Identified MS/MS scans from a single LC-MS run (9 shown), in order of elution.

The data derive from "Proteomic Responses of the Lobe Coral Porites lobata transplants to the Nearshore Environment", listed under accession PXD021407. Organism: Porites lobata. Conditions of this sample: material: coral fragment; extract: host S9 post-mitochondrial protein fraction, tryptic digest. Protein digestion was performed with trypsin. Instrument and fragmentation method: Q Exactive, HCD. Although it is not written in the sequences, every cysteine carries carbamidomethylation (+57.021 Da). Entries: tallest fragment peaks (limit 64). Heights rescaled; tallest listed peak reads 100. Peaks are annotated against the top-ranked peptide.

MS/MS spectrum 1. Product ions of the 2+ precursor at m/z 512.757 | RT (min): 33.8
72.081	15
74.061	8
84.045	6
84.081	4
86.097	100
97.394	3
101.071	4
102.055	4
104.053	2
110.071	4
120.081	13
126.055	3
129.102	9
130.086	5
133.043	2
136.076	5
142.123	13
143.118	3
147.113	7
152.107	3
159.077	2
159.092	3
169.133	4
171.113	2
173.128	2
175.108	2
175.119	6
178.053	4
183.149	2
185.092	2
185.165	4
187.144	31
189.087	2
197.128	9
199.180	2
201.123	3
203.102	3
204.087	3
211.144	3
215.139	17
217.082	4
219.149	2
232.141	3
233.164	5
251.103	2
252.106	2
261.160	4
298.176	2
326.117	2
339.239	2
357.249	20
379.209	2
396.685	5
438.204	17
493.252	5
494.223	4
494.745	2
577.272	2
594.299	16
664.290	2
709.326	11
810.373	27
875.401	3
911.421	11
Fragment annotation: 175.119 (y1); 232.141 (y2); 379.209 (y3); 493.252 (y4); 594.299 (y5); 709.326 (y6); 810.373 (y7); 911.421 (y8); 215.139 (b2); 577.272 (y5-NH3); 396.685 (y7-H2O++); 197.128 (b2-H2O); 298.176 (b3-H2O); 187.144 (a2); 175.108 (internal-TT-CO); 185.092 (internal-TT-H2O); 189.087 (internal-TD-CO); 203.102 (internal-TT); 217.082 (internal-TD); 74.061 (T immonium); 86.097 (L/I immonium); 120.081 (F immonium)
Best candidate: ITTDTNFGR [99%]
Monoisotopic mass: 1023.4985 Da | Observed mass: 1023.499 Da

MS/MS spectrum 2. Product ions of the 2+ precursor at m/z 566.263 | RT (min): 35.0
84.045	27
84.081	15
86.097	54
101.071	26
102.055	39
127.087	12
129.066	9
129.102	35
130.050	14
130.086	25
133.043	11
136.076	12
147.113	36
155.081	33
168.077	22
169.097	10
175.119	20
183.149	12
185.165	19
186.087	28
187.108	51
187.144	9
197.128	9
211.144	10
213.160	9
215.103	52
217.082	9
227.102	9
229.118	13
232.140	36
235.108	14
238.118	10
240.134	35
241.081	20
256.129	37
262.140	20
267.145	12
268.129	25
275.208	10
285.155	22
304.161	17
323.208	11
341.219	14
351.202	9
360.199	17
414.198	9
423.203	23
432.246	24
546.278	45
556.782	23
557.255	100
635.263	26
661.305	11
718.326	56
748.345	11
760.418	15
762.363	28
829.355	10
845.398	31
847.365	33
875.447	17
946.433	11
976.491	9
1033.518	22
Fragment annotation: 175.119 (y1); 232.140 (y2); 360.199 (y3); 546.278 (y4); 661.305 (y5); 718.326 (y6); 847.365 (y7); 946.433 (y8); 186.087 (b2); 285.155 (b3); 414.198 (b4); 829.355 (y7-H2O); 168.077 (b2-H2O); 267.145 (b3-H2O); 268.129 (b3-NH3); 101.071 (a1); 557.255 (precursor-H2O++); 84.045 (E-H2O immonium); 102.055 (E immonium)
Best candidate: QGVEGDWQGR [99%]
Monoisotopic mass: 1130.5105 Da | Observed mass: 1130.511 Da

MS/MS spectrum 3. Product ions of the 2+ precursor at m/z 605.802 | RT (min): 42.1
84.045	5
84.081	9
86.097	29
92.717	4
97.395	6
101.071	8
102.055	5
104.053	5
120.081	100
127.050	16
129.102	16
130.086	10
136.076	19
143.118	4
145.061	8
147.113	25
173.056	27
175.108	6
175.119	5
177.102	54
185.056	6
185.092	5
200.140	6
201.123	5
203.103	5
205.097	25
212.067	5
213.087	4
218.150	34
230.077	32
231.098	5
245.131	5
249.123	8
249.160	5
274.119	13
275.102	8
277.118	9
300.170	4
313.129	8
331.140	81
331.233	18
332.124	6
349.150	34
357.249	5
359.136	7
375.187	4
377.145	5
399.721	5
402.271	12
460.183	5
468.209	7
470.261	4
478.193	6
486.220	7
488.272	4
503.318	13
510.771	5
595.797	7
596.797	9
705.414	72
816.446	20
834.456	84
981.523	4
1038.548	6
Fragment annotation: 147.113 (y1); 218.150 (y2); 331.233 (y3); 402.271 (y4); 503.318 (y5); 705.414 (y7); 834.456 (y8); 981.523 (y9); 1038.548 (y10); 173.056 (b2); 230.077 (b3); 377.145 (b4); 129.102 (y1-H2O); 130.086 (y1-NH3); 200.140 (y2-H2O); 201.123 (y2-NH3); 816.446 (y8-H2O); 510.771 (y10-H2O++); 212.067 (b3-H2O); 359.136 (b4-H2O); 145.061 (a2); 349.150 (a4); 596.797 (precursor-H2O++); 175.108 (internal-TT-CO); 177.102 (internal-GF-CO); 185.092 (internal-TT-H2O); 203.103 (internal-TT); 205.097 (internal-GF); 213.087 (internal-ET-H2O); 231.098 (internal-ET); 249.123 (internal-FE-CO); 277.118 (internal-FE); 375.187 (internal-TTTA); 84.045 (E-H2O immonium); 84.081 (K-NH3 immonium); 86.097 (L/I immonium); 102.055 (E immonium); 120.081 (F immonium)
Best candidate: GDGFETTTALAK [99%]
Monoisotopic mass: 1209.5877 Da | Observed mass: 1209.589 Da

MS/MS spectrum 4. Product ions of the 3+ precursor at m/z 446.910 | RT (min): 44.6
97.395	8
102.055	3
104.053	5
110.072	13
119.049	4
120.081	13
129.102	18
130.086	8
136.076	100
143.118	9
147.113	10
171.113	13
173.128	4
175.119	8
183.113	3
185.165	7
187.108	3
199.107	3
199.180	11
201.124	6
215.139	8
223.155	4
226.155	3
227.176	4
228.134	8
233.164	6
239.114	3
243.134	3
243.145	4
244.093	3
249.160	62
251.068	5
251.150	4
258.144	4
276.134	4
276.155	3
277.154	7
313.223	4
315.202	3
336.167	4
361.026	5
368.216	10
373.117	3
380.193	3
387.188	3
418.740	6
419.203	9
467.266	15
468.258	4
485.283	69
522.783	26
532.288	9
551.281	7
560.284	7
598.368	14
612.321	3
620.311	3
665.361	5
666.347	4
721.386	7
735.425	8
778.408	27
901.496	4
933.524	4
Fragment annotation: 175.119 (y1); 485.283 (y4); 243.145 (y4++); 598.368 (y5); 735.425 (y6); 368.216 (y6++); 418.740 (y7++); 933.524 (y8); 467.266 (y8++); 277.154 (b2); 468.258 (y4-NH3); 522.783 (y9-H2O++); 249.160 (a2); 171.113 (internal-PT-CO); 199.107 (internal-PT); 215.139 (internal-IE-CO); 223.155 (internal-HI-CO); 239.114 (internal-TH); 243.134 (internal-IE); 251.150 (internal-HI); 336.167 (internal-PTH); 102.055 (E immonium); 110.072 (H immonium); 136.076 (Y immonium)
Best candidate: YIEPTHIPNVR [99%]
Monoisotopic mass: 1337.7092 Da | Observed mass: 1337.708 Da

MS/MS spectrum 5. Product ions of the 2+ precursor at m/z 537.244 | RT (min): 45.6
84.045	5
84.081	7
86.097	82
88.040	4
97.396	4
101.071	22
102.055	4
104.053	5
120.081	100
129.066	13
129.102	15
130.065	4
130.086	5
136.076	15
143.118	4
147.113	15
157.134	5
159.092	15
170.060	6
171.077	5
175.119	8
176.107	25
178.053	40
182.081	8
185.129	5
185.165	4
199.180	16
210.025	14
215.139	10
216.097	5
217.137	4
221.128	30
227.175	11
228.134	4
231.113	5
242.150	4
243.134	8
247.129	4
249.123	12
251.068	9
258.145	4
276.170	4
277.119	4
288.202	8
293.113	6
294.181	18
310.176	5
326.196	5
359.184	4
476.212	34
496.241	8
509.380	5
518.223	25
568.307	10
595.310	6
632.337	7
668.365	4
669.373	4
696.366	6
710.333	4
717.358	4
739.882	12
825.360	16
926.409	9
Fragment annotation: 147.113 (y1); 294.181 (y2); 496.241 (y4); 595.310 (y5); 710.333 (y6); 825.360 (y7); 926.409 (y8); 249.123 (b2); 129.102 (y1-H2O); 130.086 (y1-NH3); 276.170 (y2-H2O); 231.113 (b2-H2O); 221.128 (a2); 84.081 (K-NH3 immonium); 88.040 (D immonium); 120.081 (F immonium)
Best candidate: FTDDVSDFK [99%]
Monoisotopic mass: 1072.4713 Da | Observed mass: 1072.473 Da

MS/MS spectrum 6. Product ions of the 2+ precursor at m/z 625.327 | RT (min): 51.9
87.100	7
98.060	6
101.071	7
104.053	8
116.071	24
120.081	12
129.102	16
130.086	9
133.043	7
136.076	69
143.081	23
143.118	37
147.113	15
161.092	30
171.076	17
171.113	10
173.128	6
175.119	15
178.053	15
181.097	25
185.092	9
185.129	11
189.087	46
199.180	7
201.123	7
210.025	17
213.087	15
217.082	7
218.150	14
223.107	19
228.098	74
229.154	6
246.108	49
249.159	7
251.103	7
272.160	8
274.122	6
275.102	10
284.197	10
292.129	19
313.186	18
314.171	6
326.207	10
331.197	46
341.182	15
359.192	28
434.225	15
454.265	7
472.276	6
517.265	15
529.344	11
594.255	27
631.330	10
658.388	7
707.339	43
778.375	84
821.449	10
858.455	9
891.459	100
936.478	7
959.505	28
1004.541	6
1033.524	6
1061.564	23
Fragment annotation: 147.113 (y1); 218.150 (y2); 434.225 (y4); 594.255 (y5); 707.339 (y6); 778.375 (y7); 891.459 (y8); 1004.541 (y9); 1061.564 (y10); 189.087 (b2); 246.108 (b3); 359.192 (b4); 472.276 (b5); 129.102 (y1-H2O); 130.086 (y1-NH3); 201.123 (y2-NH3); 171.076 (b2-H2O); 228.098 (b3-H2O); 341.182 (b4-H2O); 454.265 (b5-H2O); 161.092 (a2); 331.197 (a4); 143.118 (internal-GI-CO); 171.113 (internal-GI); 185.129 (internal-LA); 217.082 (internal-SE); 272.160 (internal-TGI); 274.122 (internal-LC); 284.197 (internal-GIL); 133.043 (C(cam) immonium)
Best candidate: STGILALCSEAK [99%]
Monoisotopic mass: 1248.6384 Da | Observed mass: 1248.639 Da

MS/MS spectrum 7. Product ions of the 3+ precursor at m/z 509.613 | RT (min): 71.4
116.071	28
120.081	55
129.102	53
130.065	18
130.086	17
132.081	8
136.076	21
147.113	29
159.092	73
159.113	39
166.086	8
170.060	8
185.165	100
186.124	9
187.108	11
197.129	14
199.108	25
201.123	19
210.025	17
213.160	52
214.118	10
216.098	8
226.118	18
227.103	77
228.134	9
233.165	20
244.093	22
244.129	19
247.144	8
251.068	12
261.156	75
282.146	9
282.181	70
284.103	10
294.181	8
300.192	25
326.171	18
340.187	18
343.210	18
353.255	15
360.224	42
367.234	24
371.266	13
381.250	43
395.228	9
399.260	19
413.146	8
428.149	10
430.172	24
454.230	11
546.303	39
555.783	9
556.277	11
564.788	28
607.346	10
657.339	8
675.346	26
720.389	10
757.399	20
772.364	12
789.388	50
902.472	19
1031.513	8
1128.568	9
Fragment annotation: 147.113 (y1); 261.156 (y2); 360.224 (y3); 546.303 (y4); 675.346 (y5); 789.388 (y6); 902.472 (y7); 1031.513 (y8); 1128.568 (y9); 564.788 (y9++); 213.160 (b2); 300.192 (b3); 399.260 (b4); 129.102 (y1-H2O); 130.086 (y1-NH3); 244.129 (y2-NH3); 657.339 (y5-H2O); 772.364 (y6-NH3); 555.783 (y9-H2O++); 556.277 (y9-NH3++); 282.181 (b3-H2O); 381.250 (b4-H2O); 607.346 (b6-H2O); 185.165 (a2); 371.266 (a4); 159.113 (internal-SV-CO); 186.124 (internal-VN-CO); 187.108 (internal-SV); 197.129 (internal-VP); 199.108 (internal-PE-CO); 201.123 (internal-LS); 214.118 (internal-VN); 216.098 (internal-NE-CO); 227.103 (internal-PE); 228.134 (internal-IN); 244.093 (internal-NE); 326.171 (internal-VPE); 340.187 (internal-PEI); 430.172 (internal-NEW); 454.230 (internal-PEIN); 159.092 (W immonium)
Best candidate: VLSVPEINEWVNK [99%]
Monoisotopic mass: 1525.8140 Da | Observed mass: 1525.817 Da

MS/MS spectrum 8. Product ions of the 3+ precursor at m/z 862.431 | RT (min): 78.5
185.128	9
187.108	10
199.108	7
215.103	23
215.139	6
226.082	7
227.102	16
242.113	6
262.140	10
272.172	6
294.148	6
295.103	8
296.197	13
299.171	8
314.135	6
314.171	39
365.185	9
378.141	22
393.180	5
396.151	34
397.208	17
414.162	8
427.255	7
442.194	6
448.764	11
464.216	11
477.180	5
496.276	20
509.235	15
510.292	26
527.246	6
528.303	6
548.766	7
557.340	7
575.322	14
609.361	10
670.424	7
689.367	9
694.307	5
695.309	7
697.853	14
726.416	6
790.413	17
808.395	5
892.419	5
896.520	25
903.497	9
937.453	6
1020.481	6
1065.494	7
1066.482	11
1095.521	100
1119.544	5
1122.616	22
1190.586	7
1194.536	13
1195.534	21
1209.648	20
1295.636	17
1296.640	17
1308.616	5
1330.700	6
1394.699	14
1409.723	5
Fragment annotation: 272.172 (y2); 557.340 (y5); 670.424 (y6); 896.520 (y8); 448.764 (y8++); 1122.616 (y10); 1209.648 (y11); 477.180 (b4-H2O)
Best candidate: MDFTIDPSEQLVSPEPEISVVPR [90%]
Monoisotopic mass: 2584.2731 Da | Observed mass: 2584.271 Da
Probably mixed in: AINPESGFFGVAPGSSYLTNPIAM[Oxidation]K [z=3] - 185.128 (b2); 294.148 (y2); 299.171 (b3); 365.185 (y3); 575.322 (y5); 689.367 (y6); 790.413 (y7); 903.497 (y8); 1020.481 (b10); 1119.544 (b11); 1190.586 (b12); 1394.699 (y13)

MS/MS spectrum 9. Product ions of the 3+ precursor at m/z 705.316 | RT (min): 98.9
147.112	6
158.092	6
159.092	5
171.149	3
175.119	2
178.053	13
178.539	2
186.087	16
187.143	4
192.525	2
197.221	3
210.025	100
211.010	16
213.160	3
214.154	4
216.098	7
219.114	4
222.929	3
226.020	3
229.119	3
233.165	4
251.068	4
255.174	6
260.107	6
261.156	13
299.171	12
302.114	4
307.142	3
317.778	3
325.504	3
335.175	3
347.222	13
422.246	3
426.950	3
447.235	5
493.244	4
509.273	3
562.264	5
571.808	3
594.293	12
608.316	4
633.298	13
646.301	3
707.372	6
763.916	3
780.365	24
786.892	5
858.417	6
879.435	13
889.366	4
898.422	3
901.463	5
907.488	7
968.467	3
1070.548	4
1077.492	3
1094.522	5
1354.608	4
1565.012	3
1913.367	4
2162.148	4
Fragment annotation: 147.112 (y1); 261.156 (y2); 447.235 (y3); 562.264 (y4); 633.298 (y5); 780.365 (y6); 879.435 (y7); 1094.522 (y9); 1354.608 (y11); 186.087 (b2); 299.171 (b3); 889.366 (b9); 1077.492 (y9-NH3); 158.092 (a2); 159.092 (W immonium)
Best candidate: NALGMSADEMSQVFADWNK [99%]
Monoisotopic mass: 2112.9245 Da | Observed mass: 2112.926 Da